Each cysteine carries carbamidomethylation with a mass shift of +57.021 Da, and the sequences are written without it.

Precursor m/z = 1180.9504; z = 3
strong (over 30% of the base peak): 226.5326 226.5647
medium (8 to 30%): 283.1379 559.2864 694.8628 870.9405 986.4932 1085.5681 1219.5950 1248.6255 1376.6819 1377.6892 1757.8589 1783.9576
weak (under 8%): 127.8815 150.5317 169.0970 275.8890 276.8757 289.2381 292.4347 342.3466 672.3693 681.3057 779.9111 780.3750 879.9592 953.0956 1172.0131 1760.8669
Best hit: ETALVDEHPGAVPAVALLPNAVGAYVGQELPESAR [60%]
Peak labels:
1757.86	y17
1377.69	y13 M+1
1376.68	y13
559.29	y5
986.49	y9
1219.60	b12
1248.63	y11
1783.96	b18
1085.57	y10
870.94	y17-NH3++
672.37	y6

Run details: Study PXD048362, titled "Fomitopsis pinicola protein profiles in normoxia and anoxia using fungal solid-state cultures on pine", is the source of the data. The sample was obtained from Fomitopsis pinicola. The digestion used trypsin. Recorded on Orbitrap Exploris 480.